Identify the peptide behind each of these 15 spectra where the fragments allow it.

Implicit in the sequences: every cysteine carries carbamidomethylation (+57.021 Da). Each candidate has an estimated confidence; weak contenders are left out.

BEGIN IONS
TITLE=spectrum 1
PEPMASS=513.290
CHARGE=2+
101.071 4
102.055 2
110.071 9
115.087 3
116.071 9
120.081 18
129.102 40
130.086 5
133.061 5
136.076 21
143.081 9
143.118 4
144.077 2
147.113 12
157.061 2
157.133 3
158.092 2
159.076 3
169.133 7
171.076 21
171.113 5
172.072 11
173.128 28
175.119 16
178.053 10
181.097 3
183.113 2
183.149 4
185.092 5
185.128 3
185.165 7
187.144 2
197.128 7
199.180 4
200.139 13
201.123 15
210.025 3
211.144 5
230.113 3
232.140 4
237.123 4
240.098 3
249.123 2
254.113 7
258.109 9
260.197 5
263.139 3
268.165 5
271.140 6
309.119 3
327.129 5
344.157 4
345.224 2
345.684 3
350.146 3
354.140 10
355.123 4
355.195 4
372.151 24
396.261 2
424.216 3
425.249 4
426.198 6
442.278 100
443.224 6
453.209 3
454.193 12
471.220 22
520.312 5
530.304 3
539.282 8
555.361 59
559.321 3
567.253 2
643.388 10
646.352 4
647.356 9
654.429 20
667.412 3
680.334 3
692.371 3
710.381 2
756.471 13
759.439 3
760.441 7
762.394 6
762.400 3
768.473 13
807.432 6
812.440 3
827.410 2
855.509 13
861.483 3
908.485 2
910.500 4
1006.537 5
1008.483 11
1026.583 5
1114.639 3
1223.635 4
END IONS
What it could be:
1. (+26.02)-SGSNVIPLGR - 70%
Precursor neutral mass: 1024.565 Da
Annotation: a2 = 143.081; internal-LG-CO = 143.118; y1-NH3 = 158.092; b2 = 171.076; internal-LG = 171.113; y1 = 175.119; internal-IP-CO = 183.149; internal-IP = 211.144; a3 = 230.113; y2 = 232.140; b3-H2O = 240.098; b3 = 258.109; internal-PLG = 268.165; a4 = 344.157; y3 = 345.224; b4-H2O = 354.140; b4-NH3 = 355.123; b4 = 372.151; y4-NH3 = 425.249; y4 = 442.278; a5 = 443.224; b5-H2O = 453.209; b5-NH3 = 454.193; b5 = 471.220; y5 = 555.361; y6 = 654.429; y7 = 768.473; y8 = 855.509

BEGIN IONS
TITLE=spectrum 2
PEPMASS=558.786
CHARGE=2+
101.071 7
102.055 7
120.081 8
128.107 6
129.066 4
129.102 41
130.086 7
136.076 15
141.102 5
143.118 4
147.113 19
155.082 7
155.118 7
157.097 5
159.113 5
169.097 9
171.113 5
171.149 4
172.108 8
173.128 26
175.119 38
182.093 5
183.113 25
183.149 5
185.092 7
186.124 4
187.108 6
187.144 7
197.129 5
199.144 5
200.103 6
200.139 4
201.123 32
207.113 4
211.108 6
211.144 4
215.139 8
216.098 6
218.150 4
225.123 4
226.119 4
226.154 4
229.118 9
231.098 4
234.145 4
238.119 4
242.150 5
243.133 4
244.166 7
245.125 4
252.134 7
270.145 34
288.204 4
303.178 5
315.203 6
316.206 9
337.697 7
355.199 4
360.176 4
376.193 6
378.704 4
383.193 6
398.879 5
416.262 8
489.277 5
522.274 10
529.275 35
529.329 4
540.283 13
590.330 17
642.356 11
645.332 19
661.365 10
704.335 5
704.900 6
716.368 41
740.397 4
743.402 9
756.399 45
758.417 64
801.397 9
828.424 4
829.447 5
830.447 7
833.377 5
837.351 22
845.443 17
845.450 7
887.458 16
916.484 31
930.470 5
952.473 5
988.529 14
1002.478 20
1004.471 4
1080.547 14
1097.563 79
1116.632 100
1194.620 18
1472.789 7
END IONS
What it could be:
1. LDGSTLPEQR picked at isotope +1 - 90%
Modifications: none
Monoisotopic mass: 1114.5619 Da
Precursor neutral mass: 1115.557 Da (M+1 peak)
Annotation: Q immonium = 101.071; E immonium = 102.055; y1 = 175.119; a2 = 201.123; b2-H2O = 211.108; b2 = 229.118; y2 = 303.178; y4 = 529.275; y5 = 642.356; y6 = 743.402; y8 = 887.458; y9 = 1002.478

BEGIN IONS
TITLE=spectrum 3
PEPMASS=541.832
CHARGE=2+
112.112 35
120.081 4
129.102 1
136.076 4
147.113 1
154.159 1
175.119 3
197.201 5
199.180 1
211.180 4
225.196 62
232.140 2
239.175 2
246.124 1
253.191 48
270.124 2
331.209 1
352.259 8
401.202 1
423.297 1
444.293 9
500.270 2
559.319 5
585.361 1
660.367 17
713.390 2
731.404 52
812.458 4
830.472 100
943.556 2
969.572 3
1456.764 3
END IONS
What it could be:
1. (+26.02)-ILVATDLVGR - 75%
Precursor neutral mass: 1081.649 Da
Annotation: a1 = 112.112; y1 = 175.119; a2 = 225.196; y2 = 232.140; b2 = 253.191; y3 = 331.209; b3 = 352.259; internal-ATDL = 401.202; b4 = 423.297; y4 = 444.293; y5 = 559.319; y6 = 660.367; y7-H2O = 713.390; y7 = 731.404; y8-H2O = 812.458; y8 = 830.472; y9 = 943.556

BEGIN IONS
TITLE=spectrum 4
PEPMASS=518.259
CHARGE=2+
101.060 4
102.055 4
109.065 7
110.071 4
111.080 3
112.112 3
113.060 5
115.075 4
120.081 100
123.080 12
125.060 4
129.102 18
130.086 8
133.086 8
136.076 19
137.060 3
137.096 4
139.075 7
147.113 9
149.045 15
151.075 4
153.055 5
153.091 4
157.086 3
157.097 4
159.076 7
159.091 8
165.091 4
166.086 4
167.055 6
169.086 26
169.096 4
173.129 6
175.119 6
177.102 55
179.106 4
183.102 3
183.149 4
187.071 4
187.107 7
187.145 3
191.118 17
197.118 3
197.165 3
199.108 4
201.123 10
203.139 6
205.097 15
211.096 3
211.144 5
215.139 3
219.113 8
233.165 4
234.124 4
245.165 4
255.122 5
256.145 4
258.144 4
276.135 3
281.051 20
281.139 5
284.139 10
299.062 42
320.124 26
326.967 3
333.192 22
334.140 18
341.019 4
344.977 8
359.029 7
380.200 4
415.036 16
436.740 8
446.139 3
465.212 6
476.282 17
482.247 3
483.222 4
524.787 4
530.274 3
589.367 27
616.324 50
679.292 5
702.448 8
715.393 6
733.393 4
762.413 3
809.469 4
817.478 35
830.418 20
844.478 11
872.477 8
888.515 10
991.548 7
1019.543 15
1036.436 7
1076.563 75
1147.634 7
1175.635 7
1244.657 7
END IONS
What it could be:
1. GFDVPWWK picked at isotope +1 - 98%
Modifications: none
Monoisotopic mass: 1033.5022 Da
Precursor neutral mass: 1034.503 Da (M+1 peak)
Annotation: F immonium = 120.081; y1-H2O = 129.102; y1-NH3 = 130.086; y1 = 147.113; W immonium = 159.091; a2 = 177.102; b2 = 205.097; b3 = 320.124; y2 = 333.192; y4 = 616.324; y5 = 715.393; y6 = 830.418

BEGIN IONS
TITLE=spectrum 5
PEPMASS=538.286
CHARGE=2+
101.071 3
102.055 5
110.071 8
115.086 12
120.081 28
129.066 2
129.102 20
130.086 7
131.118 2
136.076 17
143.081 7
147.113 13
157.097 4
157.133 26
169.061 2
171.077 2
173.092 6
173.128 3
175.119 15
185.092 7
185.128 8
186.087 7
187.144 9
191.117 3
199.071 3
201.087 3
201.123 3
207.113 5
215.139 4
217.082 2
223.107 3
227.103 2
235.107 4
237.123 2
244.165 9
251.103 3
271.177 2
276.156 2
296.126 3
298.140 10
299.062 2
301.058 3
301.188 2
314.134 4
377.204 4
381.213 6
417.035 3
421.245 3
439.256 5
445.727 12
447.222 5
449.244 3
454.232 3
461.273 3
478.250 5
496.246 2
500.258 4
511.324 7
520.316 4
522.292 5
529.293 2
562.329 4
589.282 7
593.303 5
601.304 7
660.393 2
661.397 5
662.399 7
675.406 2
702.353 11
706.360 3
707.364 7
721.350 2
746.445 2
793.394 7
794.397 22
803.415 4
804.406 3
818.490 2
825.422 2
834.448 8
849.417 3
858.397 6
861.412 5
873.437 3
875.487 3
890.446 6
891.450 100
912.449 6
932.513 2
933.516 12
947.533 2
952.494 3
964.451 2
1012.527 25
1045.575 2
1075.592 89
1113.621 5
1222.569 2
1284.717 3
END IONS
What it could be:
1. ALPSEVTTEK picked at isotope +1 - 85%
Modifications: none
Monoisotopic mass: 1073.5605 Da
Precursor neutral mass: 1074.557 Da (M+1 peak)
Annotation: E immonium = 102.055; y1-H2O = 129.102; y1-NH3 = 130.086; y1 = 147.113; a2 = 157.133; b2 = 185.128; y2 = 276.156; y3 = 377.204; y8++ = 445.727; y4 = 478.250; y6 = 706.360; y6 13C = 707.364; y7 = 793.394; y7 13C = 794.397; y8 = 890.446; y8 13C = 891.450

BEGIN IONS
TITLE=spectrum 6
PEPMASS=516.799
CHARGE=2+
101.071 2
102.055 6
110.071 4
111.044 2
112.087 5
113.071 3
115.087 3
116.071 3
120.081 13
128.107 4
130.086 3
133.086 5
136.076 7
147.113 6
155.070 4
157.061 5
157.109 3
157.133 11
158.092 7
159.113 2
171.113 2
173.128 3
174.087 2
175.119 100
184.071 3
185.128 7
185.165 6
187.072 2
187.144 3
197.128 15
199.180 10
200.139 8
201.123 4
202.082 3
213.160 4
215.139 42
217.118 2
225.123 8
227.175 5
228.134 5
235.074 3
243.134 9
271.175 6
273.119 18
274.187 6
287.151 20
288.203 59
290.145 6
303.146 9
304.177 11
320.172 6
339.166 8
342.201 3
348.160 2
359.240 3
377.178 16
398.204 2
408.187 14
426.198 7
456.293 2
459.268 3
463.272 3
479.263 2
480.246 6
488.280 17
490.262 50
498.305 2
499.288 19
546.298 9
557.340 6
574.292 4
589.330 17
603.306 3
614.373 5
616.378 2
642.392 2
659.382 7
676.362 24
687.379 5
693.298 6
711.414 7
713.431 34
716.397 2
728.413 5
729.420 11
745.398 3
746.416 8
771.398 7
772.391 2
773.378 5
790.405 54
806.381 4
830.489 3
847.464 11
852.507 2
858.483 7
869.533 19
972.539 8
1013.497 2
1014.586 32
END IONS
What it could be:
1. ALTSLSGVQR picked at isotope +1 - 85%
2. YRPGTVALR - 5%
Another sequence also explains some of the peaks.
Modifications: none
Monoisotopic mass: 1030.5771 Da
Precursor neutral mass: 1031.583 Da (M+1 peak)
Annotation (first sequence): Q immonium = 101.071; R-NH3 immonium = 112.087; y1-H2O = 157.109; a2 = 157.133; y1-NH3 = 158.092; y1 = 175.119; b2 = 185.128; y4 = 459.268; y5 = 546.298; y6 = 659.382; b8 = 729.420; y7 = 746.416; y8 = 847.464

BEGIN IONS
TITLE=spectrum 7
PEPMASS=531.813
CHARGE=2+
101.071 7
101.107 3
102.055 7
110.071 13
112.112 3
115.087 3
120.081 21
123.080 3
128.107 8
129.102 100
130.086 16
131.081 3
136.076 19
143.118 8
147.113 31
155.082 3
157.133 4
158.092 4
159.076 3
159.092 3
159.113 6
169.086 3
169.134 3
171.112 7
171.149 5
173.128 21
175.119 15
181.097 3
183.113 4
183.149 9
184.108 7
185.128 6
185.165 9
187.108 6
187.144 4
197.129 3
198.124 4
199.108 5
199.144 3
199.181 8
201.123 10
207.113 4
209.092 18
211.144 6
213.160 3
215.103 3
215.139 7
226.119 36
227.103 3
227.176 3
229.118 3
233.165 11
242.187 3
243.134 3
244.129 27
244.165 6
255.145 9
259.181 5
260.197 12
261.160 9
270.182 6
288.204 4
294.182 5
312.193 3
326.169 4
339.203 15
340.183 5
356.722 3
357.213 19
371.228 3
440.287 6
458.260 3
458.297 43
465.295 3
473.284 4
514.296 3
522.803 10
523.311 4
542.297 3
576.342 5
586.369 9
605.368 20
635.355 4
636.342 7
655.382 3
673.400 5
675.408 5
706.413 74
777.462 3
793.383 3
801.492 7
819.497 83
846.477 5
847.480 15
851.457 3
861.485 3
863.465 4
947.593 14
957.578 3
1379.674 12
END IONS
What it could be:
1. DKLTFPTLK - 75%
Precursor neutral mass: 1061.611 Da
Annotation: K immonium = 101.107; F immonium = 120.081; y1-H2O = 129.102; y1-NH3 = 130.086; y1 = 147.113; internal-PT-CO = 171.112; internal-PT-H2O = 181.097; internal-LT-CO = 187.144; internal-LT-H2O = 197.129; internal-PT = 199.108; internal-LT = 215.139; b2-H2O = 226.119; b2-NH3 = 227.103; y2-H2O = 242.187; b2 = 244.129; y2 = 260.197; y5-H2O++ = 294.182; internal-PTL = 312.193; b3-H2O = 339.203; b3-NH3 = 340.183; b3 = 357.213; y4-H2O = 440.287; b4 = 458.260; y4 = 458.297; y8-H2O++ = 465.295; prec-H2O++ = 522.803; y5 = 605.368; y6 = 706.413; y7-H2O = 801.492; y7 = 819.497; y8 = 947.593

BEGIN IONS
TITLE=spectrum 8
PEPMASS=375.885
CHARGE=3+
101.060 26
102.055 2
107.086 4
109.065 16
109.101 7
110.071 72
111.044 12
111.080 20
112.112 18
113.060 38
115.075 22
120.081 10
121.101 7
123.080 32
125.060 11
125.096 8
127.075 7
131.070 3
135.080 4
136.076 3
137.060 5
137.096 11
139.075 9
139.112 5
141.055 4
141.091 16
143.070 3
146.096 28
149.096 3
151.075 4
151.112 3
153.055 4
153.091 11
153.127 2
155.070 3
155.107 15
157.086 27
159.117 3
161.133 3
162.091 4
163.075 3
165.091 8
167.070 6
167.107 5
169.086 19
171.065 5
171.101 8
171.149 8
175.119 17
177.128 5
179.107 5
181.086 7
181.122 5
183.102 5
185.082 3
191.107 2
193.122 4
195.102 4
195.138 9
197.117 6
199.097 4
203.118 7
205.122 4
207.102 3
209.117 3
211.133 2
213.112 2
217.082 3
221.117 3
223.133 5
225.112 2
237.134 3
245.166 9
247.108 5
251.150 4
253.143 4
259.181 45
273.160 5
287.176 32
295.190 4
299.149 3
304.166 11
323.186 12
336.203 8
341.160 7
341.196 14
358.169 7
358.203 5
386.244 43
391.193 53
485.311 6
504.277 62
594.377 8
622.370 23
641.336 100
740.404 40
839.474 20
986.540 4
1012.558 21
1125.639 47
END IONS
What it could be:
1. (+26.02)-LFVVHLSER - 85%
Modifications: an acetaldehyde adduct on the N-terminus
Monoisotopic mass: 1124.6342 Da
Precursor neutral mass: 1124.633 Da
Annotation: E immonium = 102.055; H immonium = 110.071; a1 = 112.112; F immonium = 120.081; y1 = 175.119; internal-SE = 217.082; internal-VH = 237.134; internal-HL = 251.150; a2 = 259.181; b2 = 287.176; internal-VVH = 336.203; b3 = 386.244; y3 = 391.193; b4 = 485.311; y4 = 504.277; a5 = 594.377; b5 = 622.370; y5 = 641.336; y6 = 740.404; y7 = 839.474; y8 = 986.540; prec = 1125.639

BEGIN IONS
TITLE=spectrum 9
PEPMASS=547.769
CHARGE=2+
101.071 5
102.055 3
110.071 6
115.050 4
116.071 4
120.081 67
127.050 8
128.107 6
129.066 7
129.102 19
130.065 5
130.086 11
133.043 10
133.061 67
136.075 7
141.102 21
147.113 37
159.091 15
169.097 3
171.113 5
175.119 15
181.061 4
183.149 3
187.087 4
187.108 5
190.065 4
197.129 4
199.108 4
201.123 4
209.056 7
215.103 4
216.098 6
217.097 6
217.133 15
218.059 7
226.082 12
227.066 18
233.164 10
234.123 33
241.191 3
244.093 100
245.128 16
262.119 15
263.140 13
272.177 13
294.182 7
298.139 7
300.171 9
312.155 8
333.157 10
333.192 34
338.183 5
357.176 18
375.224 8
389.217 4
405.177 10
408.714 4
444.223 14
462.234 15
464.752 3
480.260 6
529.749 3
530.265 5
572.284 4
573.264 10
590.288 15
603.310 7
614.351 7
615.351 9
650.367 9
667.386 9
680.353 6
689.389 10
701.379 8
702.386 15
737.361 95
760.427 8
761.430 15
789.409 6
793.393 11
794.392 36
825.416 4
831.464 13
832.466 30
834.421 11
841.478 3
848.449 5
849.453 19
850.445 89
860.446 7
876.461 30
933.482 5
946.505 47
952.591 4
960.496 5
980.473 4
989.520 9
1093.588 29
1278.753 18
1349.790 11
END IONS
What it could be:
1. DQIFQEWK picked at isotope +1 - 99%
Modifications: none
Monoisotopic mass: 1092.5240 Da
Precursor neutral mass: 1093.523 Da (M+1 peak)
Annotation: Q immonium = 101.071; E immonium = 102.055; F immonium = 120.081; y1-H2O = 129.102; y1-NH3 = 130.086; y1 = 147.113; W immonium = 159.091; a2 = 216.098; b2-H2O = 226.082; b2-NH3 = 227.066; b2 = 244.093; y2 = 333.192; b3 = 357.176; internal-QIF = 389.217; internal-FQE = 405.177; y3-H2O = 444.223; y3 = 462.234; y4-H2O = 572.284; y4-NH3 = 573.264; y4 = 590.288; y5 = 737.361; y6 = 850.445; y7-H2O = 960.496

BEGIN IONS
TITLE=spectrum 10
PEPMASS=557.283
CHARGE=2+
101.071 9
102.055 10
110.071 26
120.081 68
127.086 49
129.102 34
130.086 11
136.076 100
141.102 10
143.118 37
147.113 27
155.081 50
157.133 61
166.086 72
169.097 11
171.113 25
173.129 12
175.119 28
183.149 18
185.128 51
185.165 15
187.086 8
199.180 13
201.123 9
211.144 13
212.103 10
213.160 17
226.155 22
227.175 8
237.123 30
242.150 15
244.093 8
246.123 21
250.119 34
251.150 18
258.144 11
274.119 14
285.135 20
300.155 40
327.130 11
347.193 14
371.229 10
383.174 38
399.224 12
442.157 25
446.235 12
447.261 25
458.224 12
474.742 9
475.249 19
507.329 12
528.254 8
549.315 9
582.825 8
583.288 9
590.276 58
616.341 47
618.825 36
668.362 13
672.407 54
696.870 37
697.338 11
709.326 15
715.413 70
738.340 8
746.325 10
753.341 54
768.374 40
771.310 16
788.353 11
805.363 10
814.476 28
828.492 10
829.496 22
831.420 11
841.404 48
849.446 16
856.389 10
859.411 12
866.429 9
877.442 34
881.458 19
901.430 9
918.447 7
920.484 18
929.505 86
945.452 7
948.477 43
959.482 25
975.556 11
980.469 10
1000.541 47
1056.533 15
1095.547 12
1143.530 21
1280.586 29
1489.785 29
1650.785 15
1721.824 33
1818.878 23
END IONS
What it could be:
1. GPGDDPKPIAF - 99%
Modifications: none
Monoisotopic mass: 1112.5502 Da
Precursor neutral mass: 1112.551 Da
Annotation: F immonium = 120.081; a2 = 127.086; b2 = 155.081; y1 = 166.086; b3 = 212.103; y2 = 237.123; b4 = 327.130; b5 = 442.157; y4 = 447.261; b10++ = 474.742; internal-PKPIA = 507.329; y6 = 672.407; a9 = 849.446; b9 = 877.442; a10 = 920.484; b10 = 948.477; y9 = 959.482; y10 = 1056.533

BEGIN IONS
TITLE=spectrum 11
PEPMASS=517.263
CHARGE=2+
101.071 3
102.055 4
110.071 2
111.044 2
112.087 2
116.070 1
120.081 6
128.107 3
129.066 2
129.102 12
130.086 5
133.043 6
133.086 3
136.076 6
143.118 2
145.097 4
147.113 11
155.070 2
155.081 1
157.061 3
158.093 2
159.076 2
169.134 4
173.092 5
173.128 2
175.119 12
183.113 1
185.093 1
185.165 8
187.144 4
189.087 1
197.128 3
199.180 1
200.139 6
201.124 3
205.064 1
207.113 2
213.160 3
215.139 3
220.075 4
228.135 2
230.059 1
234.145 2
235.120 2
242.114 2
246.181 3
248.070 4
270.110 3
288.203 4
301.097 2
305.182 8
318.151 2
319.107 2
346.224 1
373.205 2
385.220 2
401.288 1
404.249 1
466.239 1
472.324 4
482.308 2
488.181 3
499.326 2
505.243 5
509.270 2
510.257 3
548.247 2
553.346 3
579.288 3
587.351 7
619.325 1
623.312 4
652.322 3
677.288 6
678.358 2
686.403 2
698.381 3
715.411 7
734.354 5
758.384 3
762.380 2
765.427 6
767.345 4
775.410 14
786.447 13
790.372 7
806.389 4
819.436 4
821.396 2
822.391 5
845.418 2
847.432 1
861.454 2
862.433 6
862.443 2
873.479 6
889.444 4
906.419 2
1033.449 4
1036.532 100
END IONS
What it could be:
1. CSAQDALLR - 90%
Modifications: only the fixed ones
Monoisotopic mass: 1032.5022 Da
Precursor neutral mass: 1032.511 Da
Annotation: Q immonium = 101.071; R-NH3 immonium = 112.087; a1 = 133.043; y1-NH3 = 158.093; y1 = 175.119; a2 = 220.075; b2-H2O = 230.059; b2 = 248.070; y2 = 288.203; b3-H2O = 301.097; b3 = 319.107; y3 = 401.288; y4 = 472.324; y5 = 587.351; y6-NH3 = 698.381; y6 = 715.411; y7 = 786.447; y8 = 873.479

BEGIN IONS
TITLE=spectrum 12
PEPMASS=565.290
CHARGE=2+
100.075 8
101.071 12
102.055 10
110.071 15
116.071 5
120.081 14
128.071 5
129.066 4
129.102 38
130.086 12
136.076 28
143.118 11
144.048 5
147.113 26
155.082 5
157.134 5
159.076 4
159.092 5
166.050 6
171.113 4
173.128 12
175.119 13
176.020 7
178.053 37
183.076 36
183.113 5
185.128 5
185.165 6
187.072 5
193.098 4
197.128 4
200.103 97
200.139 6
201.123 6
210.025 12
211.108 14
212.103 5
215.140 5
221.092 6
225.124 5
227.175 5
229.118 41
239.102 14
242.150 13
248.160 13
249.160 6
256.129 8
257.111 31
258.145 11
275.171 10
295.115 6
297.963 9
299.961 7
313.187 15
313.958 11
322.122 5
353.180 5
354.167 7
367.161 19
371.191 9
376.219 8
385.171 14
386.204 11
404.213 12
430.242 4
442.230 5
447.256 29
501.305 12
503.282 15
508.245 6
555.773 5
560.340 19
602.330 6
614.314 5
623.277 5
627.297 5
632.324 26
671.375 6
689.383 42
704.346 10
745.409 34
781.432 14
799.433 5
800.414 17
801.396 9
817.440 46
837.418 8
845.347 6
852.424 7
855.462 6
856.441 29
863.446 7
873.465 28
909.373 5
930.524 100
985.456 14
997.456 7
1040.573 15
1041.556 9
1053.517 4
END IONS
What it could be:
1. (+26.02)-ETQLEVEQK - 85%
Modifications: an acetaldehyde adduct on the N-terminus
Monoisotopic mass: 1128.5663 Da
Precursor neutral mass: 1128.565 Da
Annotation: Q immonium = 101.071; E immonium = 102.055; a1 = 128.071; y1-H2O = 129.102; y1-NH3 = 130.086; y1 = 147.113; a2 = 229.118; b2-H2O = 239.102; b2 = 257.111; y2-NH3 = 258.145; y2 = 275.171; internal-QLE-H2O = 353.180; b3-H2O = 367.161; internal-QLE = 371.191; b3 = 385.171; y3-H2O = 386.204; y3 = 404.213; y4 = 503.282; y5-H2O = 614.314; b5 = 627.297; y5 = 632.324; y6 = 745.409; y7-H2O = 855.462; y7-NH3 = 856.441; y7 = 873.465

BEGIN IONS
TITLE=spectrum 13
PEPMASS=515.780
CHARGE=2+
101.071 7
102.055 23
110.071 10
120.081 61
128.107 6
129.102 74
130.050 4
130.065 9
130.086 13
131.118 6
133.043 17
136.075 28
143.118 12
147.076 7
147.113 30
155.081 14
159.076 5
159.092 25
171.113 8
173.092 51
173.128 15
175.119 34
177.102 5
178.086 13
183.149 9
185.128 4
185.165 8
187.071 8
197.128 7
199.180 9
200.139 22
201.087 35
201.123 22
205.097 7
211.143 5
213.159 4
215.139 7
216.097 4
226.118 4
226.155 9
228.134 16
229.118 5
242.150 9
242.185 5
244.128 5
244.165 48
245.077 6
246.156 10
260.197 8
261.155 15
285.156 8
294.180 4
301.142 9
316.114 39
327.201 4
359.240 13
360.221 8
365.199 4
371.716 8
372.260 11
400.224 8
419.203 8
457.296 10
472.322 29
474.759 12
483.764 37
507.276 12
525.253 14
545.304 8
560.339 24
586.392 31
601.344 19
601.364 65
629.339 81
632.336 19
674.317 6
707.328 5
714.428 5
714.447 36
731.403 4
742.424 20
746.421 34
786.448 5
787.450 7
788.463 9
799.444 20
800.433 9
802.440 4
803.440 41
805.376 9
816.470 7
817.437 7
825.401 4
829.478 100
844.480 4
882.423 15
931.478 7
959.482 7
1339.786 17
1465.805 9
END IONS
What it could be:
1. AEDLELIAR picked at isotope +1 - 90%
Modifications: none
Monoisotopic mass: 1028.5502 Da
Precursor neutral mass: 1029.545 Da (M+1 peak)
Annotation: E immonium = 102.055; a2 = 173.092; y1 = 175.119; b2 = 201.087; y2 = 246.156; b3 = 316.114; y3 = 359.240; y4 = 472.322; y5 = 601.364; y6 = 714.447; y7 = 829.478

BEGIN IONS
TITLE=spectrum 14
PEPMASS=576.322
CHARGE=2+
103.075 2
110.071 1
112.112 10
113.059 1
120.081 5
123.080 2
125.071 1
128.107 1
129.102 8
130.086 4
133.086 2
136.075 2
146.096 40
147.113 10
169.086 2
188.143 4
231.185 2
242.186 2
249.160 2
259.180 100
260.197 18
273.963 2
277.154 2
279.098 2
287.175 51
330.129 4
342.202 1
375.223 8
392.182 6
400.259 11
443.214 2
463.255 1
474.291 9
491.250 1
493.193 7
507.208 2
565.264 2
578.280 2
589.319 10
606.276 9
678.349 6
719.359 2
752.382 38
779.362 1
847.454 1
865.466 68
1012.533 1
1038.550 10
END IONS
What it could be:
1. (+26.02)-LFLYDVDLK - 75%
Precursor neutral mass: 1150.629 Da
Annotation: a1 = 112.112; F immonium = 120.081; y1-H2O = 129.102; y1-NH3 = 130.086; Y immonium = 136.075; y1 = 147.113; y2-H2O = 242.186; internal-LY-CO = 249.160; a2 = 259.180; y2 = 260.197; internal-LY = 277.154; internal-YD = 279.098; b2 = 287.175; internal-DVD = 330.129; y3 = 375.223; internal-LYD = 392.182; b3 = 400.259; internal-DVDL = 443.214; y4 = 474.291; internal-LYDV = 491.250; internal-YDVD = 493.193; y5 = 589.319; b5 = 678.349; y6 = 752.382; y7-H2O = 847.454; y7 = 865.466; y8 = 1012.533

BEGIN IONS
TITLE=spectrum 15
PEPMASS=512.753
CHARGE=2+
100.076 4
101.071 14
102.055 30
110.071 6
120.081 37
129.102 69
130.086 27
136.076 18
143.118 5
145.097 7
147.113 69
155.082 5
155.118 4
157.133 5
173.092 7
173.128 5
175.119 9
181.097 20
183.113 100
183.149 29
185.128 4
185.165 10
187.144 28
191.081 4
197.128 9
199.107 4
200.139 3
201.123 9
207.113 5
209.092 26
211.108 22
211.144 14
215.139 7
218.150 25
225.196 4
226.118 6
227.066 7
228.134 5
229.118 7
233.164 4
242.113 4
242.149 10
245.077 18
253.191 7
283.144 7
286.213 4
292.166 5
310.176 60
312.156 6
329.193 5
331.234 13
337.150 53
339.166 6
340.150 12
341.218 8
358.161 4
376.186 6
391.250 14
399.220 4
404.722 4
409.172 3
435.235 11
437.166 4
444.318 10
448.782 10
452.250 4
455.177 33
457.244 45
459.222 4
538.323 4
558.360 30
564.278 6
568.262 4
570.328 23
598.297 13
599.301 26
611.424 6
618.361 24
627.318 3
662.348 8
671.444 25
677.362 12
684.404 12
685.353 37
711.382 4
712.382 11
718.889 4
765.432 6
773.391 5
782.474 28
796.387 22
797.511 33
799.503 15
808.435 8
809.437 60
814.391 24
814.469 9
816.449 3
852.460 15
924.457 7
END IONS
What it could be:
1. EVE(-18.01)DLFYK - 50%
2. E(-18.01)VEDLFYK - 30%
3. EVED(-18.01)LFYK - 10%
Positional isomers that this scan does not fully resolve.
Precursor neutral mass: 1023.491 Da
Annotation (first sequence): a1 = 102.055; F immonium = 120.081; y1-H2O = 129.102; y1-NH3 = 130.086; Y immonium = 136.076; y1 = 147.113; a2 = 201.123; b2-H2O = 211.108; b2 = 229.118; y2-H2O = 292.166; y2 = 310.176; a3 = 312.156; b3 = 340.150; internal-DLF = 376.186; b4-H2O = 437.166; b4 = 455.177; y3 = 457.244; b5 = 568.262; y4 = 570.328; y5 = 685.353; y6 = 796.387

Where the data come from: The analysed material came from Nicotiana benthamiana. Formaldehyde-fixed leaves; FANS then FAPS of CoilinA-GFP particles, ultracentrifugation; or TurboID biotin labelling with streptavidin enrichment. SDS-PAGE in-gel digestion, C18 StageTips; nanoLC-MS/MS on Exploris 480 (top20 HCD) or Q Exactive HF (top7). Protease for the digest: trypsin. The peak lists were processed by MaxQuant, which moves fragments of known charge to their 1+ m/z.